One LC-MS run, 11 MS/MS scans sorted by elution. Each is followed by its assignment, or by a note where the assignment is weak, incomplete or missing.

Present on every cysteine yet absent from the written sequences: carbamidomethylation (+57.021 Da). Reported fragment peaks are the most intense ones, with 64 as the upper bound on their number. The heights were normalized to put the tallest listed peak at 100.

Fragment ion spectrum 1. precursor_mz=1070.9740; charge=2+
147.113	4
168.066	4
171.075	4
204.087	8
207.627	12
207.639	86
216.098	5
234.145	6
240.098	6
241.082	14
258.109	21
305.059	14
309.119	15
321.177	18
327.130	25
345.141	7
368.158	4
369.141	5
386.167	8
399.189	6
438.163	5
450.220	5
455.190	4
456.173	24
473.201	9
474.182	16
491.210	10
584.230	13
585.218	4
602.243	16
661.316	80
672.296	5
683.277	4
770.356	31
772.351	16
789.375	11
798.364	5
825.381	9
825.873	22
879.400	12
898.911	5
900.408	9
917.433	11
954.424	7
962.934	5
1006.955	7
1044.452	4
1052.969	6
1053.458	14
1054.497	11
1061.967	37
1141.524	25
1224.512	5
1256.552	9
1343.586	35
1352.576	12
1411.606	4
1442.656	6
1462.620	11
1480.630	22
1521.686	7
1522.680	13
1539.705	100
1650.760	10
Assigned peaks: 147.113 = y1, 234.145 = y2, 321.177 = y3, 450.220 = y4, 661.316 = y6, 789.375 = y7, 917.433 = y8, 1054.497 = y9, 1141.524 = y10, 1256.552 = y11, 1343.586 = y12, 672.296 = y12^2, 1442.656 = y13, 1539.705 = y14, 770.356 = y14^2, 898.911 = y16^2, 962.934 = y17^2, 345.141 = b3, 474.182 = b4, 602.243 = b5, 798.364 = b7, 1224.512 = b11, 1352.576 = b12, 1480.630 = b13, 772.351 = y7-NH3, 900.408 = y8-NH3, 1521.686 = y14-H2O, 1522.680 = y14-NH3, 825.381 = y15-H2O^2, 825.873 = y15-NH3^2, 954.424 = y17-NH3^2, 327.130 = b3-H2O, 456.173 = b4-H2O, 584.230 = b5-H2O, 585.218 = b5-NH3, 1462.620 = b13-H2O, 1061.967 = p-H2O^2, 216.098 = internal-SQ, 240.098 = internal-QE-H2O, 258.109 = internal-QE, 368.158 = internal-QEQ-H2O, 386.167 = internal-QEQ, 399.189 = internal-PVSD, 473.201 = internal-SQEQ
Hits: {"ESQEQPVSDSHQQPNESSK": "firm, 99%"}
Monoisotopic mass: 2139.9305 Da
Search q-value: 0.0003

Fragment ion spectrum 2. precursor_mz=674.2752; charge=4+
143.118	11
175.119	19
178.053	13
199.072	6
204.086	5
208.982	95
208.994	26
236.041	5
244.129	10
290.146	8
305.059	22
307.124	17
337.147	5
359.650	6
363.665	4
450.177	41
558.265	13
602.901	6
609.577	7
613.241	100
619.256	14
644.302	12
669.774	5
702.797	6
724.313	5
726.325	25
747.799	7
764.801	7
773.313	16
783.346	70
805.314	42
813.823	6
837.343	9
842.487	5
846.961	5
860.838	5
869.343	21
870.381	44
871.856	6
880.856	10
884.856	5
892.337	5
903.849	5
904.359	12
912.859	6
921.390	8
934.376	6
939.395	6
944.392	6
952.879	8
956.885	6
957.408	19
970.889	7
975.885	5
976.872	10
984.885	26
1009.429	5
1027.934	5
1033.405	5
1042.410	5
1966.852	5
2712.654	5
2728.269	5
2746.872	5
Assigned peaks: 175.119 = y1, 290.146 = y2, 450.177 = y3, 613.241 = y4, 307.124 = y4^2, 726.325 = y5, 363.665 = y5^2, 783.346 = y6, 870.381 = y7, 957.408 = y8, 880.856 = y14^2, 558.265 = b5, 359.650 = b6^2, 934.376 = b8, 619.256 = b10^2, 747.799 = b12^2, 869.343 = b14^2, 912.859 = b15^2, 984.885 = b17^2, 939.395 = y8-H2O, 871.856 = y14-H2O^2, 903.849 = b15-H2O^2, 975.885 = b17-H2O^2, 669.774 = p-H2O^4
Hits: {"QRGESCSEM[+15.9949]RPCDQSSGLYCDR": "firm, 98%"}
Monoisotopic mass: 2693.0687 Da
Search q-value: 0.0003

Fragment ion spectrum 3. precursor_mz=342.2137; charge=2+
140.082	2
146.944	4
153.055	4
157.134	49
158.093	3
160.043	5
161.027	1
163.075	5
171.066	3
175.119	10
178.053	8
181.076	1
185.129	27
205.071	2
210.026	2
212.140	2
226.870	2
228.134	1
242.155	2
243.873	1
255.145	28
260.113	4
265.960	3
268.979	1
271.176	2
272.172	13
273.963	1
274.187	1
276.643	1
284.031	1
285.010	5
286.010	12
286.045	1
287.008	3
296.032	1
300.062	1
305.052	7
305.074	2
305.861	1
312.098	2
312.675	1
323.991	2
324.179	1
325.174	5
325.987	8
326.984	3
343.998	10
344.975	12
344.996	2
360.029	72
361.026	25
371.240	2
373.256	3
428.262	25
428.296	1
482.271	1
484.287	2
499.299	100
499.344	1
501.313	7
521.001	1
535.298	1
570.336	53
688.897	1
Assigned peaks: 175.119 = y1, 272.172 = y2, 371.240 = y3, 428.262 = y4, 499.299 = y5, 570.336 = y6, 185.129 = b2, 158.093 = y1-NH3, 255.145 = y2-NH3, 482.271 = y5-NH3, 157.134 = a2, 228.134 = internal-AGV
Hits: {"LAAGVPR": "firm, 99%"}
Monoisotopic mass: 682.4126 Da
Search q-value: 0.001

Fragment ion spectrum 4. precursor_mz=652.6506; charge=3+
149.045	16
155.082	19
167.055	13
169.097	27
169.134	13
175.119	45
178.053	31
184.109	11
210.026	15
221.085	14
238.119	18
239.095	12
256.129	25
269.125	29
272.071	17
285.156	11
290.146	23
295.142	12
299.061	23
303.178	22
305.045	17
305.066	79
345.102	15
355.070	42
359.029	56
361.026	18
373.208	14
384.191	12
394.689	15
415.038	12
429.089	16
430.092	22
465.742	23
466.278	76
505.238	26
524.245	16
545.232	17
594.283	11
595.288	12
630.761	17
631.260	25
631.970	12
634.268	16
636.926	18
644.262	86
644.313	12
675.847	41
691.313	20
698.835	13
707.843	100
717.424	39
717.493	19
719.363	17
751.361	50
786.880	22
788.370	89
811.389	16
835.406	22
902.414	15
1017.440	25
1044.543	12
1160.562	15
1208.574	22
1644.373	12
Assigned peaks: 175.119 = y1, 466.278 = y4, 1044.543 = y9, 707.843 = y13^2, 751.361 = y14^2, 786.880 = y15^2, 835.406 = y16^2, 384.191 = b5, 675.847 = y13-CH4SO^2, 698.835 = y13-H2O^2, 719.363 = y14-CH4SO^2, 269.125 = b4-H2O, 524.245 = b7-H2O, 238.119 = internal-TGP-H2O, 256.129 = internal-TGP
Hits: {"AGTGPASPSADAMTM[+15.9949]KPPPR": "tentative, 45%", "AGTGPASPSADAM[+15.9949]TMKPPPR": "tentative, 40%"}
Too few site-determining ions to place the modification firmly.

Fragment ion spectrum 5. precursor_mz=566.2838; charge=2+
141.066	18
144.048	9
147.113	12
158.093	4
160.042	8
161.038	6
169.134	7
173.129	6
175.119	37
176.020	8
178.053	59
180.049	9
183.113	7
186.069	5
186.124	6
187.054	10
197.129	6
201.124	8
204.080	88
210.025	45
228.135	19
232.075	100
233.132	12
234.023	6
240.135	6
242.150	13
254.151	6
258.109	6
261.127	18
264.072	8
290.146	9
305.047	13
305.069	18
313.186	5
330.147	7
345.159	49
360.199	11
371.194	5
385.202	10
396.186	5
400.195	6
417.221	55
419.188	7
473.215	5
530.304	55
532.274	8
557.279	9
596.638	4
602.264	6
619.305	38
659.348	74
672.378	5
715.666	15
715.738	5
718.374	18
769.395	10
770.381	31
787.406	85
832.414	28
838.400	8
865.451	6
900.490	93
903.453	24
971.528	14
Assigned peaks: 175.119 = y1, 360.199 = y3, 417.221 = y4, 530.304 = y5, 659.348 = y6, 787.406 = y7, 900.490 = y8, 971.528 = y9, 232.075 = b2, 345.159 = b3, 473.215 = b4, 602.264 = b5, 158.093 = y1-NH3, 400.195 = y4-NH3, 769.395 = y7-H2O, 770.381 = y7-NH3, 385.202 = y7-H2O^2, 204.080 = a2, 557.279 = p-H2O^2, 228.135 = internal-LGG, 242.150 = internal-LQ, 258.109 = internal-QE, 313.186 = internal-ALQ, 371.194 = internal-LQE
Hits: {"CALQELGGQR": "firm, 99%"}
Monoisotopic mass: 1130.5502 Da
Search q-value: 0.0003

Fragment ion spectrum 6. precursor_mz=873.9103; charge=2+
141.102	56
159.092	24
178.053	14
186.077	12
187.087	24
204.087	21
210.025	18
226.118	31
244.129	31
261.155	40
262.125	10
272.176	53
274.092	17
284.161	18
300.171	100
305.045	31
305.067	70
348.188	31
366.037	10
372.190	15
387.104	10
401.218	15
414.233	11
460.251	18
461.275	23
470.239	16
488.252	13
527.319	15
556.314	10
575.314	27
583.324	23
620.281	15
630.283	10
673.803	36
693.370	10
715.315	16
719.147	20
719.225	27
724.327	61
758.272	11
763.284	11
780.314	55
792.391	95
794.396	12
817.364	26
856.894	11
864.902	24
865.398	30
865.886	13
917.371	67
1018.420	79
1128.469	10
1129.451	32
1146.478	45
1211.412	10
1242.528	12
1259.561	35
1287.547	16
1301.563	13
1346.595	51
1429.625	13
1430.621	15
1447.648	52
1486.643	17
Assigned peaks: 261.155 = y2, 460.251 = y4, 620.281 = y5, 780.314 = y6, 917.371 = y7, 1018.420 = y8, 1146.478 = y9, 1259.561 = y10, 630.283 = y10^2, 1346.595 = y11, 673.803 = y11^2, 1447.648 = y12, 724.327 = y12^2, 817.364 = y13^2, 300.171 = b2, 401.218 = b3, 488.252 = b4, 1486.643 = b12, 244.129 = y2-NH3, 372.190 = y3-NH3, 763.284 = y6-NH3, 1128.469 = y9-H2O, 1129.451 = y9-NH3, 1242.528 = y10-NH3, 1429.625 = y12-H2O, 1430.621 = y12-NH3, 715.315 = y12-H2O^2, 470.239 = b4-H2O, 583.324 = b5-H2O, 272.176 = a2, 864.902 = p-H2O^2, 865.398 = p-NH3^2, 159.092 = Imm-W
Hits: {"LWTSLQTHCCAQNK": "firm, 99%"}
Monoisotopic mass: 1745.7978 Da
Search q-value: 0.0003

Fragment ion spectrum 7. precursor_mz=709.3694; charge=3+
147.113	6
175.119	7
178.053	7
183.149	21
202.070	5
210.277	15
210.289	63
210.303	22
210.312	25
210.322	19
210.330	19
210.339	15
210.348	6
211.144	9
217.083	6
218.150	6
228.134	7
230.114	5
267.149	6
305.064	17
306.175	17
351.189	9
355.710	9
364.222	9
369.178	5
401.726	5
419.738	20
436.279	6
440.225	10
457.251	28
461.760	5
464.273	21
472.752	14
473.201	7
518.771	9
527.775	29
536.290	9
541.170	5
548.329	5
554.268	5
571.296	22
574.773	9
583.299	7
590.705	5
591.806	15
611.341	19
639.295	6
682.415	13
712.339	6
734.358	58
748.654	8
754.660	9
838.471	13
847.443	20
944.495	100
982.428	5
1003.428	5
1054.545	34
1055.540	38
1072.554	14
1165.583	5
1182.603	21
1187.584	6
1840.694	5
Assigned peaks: 175.119 = y1, 457.251 = y4, 571.296 = y5, 734.358 = y6, 847.443 = y7, 944.495 = y8, 472.752 = y8^2, 1072.554 = y9, 1187.584 = y10, 351.189 = b3, 464.273 = b4, 611.341 = b5, 306.175 = b5^2, 355.710 = b6^2, 838.471 = b7, 419.738 = b7^2, 1054.545 = b9, 527.775 = b9^2, 1182.603 = b10, 591.806 = b10^2, 440.225 = y4-NH3, 554.268 = y5-NH3, 518.771 = b9-H2O^2, 1165.583 = b10-NH3, 436.279 = a4, 183.149 = internal-PI-CO, 211.144 = internal-PI, 217.083 = internal-TD, 228.134 = internal-VQ, 230.114 = internal-QT, 473.201 = internal-QTDQ, 1055.540 = b9+i
Hits: {"RGHIFVQTDQPIYNPGQR": "firm, 99%"}
Monoisotopic mass: 2125.0817 Da
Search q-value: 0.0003

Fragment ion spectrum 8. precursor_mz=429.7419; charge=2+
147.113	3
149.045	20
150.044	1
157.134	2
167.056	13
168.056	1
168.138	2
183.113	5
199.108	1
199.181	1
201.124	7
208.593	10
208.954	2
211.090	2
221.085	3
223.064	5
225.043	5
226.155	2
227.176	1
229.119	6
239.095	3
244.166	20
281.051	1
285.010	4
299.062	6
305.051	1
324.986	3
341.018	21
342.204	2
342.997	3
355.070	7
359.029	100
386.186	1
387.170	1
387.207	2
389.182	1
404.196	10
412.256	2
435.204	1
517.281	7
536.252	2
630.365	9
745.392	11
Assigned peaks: 147.113 = y1, 244.166 = y2, 404.196 = y3, 517.281 = y4, 630.365 = y5, 745.392 = y6, 229.119 = b2, 342.204 = b3, 226.155 = y2-H2O, 386.186 = y3-H2O, 387.170 = y3-NH3, 201.124 = a2, 387.207 = internal-IIC
Hits: {"LDIICPK": "firm, 99%"}
Monoisotopic mass: 857.4681 Da
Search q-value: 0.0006

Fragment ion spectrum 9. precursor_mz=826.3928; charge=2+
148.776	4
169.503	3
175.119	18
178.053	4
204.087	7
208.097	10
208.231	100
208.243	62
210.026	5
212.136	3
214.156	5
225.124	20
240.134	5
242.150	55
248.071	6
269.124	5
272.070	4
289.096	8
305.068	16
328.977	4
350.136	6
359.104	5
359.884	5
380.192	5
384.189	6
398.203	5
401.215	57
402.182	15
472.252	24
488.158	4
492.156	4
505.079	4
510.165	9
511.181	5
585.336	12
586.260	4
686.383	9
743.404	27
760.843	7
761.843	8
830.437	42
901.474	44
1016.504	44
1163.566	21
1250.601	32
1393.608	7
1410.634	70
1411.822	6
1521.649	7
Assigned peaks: 175.119 = y1, 401.215 = y3, 472.252 = y4, 585.336 = y5, 686.383 = y6, 743.404 = y7, 830.437 = y8, 901.474 = y9, 1016.504 = y10, 1163.566 = y11, 1250.601 = y12, 1410.634 = y13, 242.150 = b2, 402.182 = b3, 384.189 = y3-NH3, 1393.608 = y13-NH3, 760.843 = y14-H2O^2, 225.124 = b2-NH3, 214.156 = a2, 248.071 = internal-CS, 289.096 = internal-QC, 350.136 = internal-SFD, 510.165 = internal-CSFD
Hits: {"IQCSFDASGTLAPER": "firm, 99%"}
Monoisotopic mass: 1650.7672 Da
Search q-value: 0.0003

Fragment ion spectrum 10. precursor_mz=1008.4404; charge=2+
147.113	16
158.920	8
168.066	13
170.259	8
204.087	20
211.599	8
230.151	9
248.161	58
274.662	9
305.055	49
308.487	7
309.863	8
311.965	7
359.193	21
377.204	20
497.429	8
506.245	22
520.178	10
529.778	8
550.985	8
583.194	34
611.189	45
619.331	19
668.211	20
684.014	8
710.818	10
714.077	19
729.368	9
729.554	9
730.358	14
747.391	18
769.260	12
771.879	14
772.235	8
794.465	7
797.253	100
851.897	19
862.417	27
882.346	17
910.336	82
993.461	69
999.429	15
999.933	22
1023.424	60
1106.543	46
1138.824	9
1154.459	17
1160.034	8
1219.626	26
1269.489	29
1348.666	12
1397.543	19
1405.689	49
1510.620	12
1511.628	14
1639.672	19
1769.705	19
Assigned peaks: 147.113 = y1, 248.161 = y2, 377.204 = y3, 506.245 = y4, 619.331 = y5, 747.391 = y6, 862.417 = y7, 993.461 = y8, 1106.543 = y9, 1219.626 = y10, 1348.666 = y11, 1405.689 = y12, 771.879 = y13^2, 851.897 = y14^2, 611.189 = b5, 668.211 = b6, 797.253 = b7, 910.336 = b8, 1023.424 = b9, 1154.459 = b10, 1269.489 = b11, 1397.543 = b12, 1510.620 = b13, 1639.672 = b14, 230.151 = y2-H2O, 359.193 = y3-H2O, 730.358 = y6-NH3, 583.194 = a5, 769.260 = a7, 882.346 = a8, 999.429 = p-H2O^2, 999.933 = p-NH3^2, 1511.628 = b13+i
Hits: {"[-17.0265]-QSDCHGEIIMDQLEETK": "firm, 99%"}
Monoisotopic mass: 2014.8612 Da
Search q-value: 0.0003

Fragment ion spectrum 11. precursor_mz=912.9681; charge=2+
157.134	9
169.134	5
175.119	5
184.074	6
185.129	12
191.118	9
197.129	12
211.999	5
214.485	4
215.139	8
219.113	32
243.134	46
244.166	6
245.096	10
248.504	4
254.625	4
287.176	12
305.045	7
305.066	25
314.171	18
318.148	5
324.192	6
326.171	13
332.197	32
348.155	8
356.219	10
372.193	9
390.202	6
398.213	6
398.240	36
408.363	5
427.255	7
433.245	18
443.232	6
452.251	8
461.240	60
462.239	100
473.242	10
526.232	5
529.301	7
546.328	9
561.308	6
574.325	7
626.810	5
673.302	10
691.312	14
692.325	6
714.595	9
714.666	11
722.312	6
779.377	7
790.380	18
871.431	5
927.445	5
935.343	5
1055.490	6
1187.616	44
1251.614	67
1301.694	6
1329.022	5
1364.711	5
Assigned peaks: 462.239 = y4, 561.308 = y5, 779.377 = y7, 1055.490 = y9, 1251.614 = y11, 219.113 = b2, 332.197 = b3, 461.240 = b4, 574.325 = b5, 348.155 = y3-NH3, 398.240 = y4-CH4SO, 1187.616 = y11-CH4SO, 443.232 = b4-H2O, 191.118 = a2, 433.245 = a4, 546.328 = a5, 157.134 = internal-AL-CO, 169.134 = internal-PV-CO, 185.129 = internal-AL, 197.129 = internal-PV, 215.139 = internal-LE-CO, 243.134 = internal-LE, 245.096 = internal-PM[+15.9949], 314.171 = internal-ALE, 318.148 = internal-SMV, 326.171 = internal-PVE, 356.219 = internal-LEI, 427.255 = internal-ALEI, 473.242 = internal-PVEF, 691.312 = internal-PVEFSM
Hits: {"FALEIPVEFSMVPM[+15.9949]AK": "firm, 99%"}
Monoisotopic mass: 1823.9202 Da
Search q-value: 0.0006

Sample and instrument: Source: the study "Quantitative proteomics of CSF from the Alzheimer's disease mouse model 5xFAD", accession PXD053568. Organism of origin: Mus musculus. Sample details: material: cerebrospinal fluid. The enzyme used for digestion was trypsin. The instrument was Q Exactive HF, and the fragmentation method was HCD.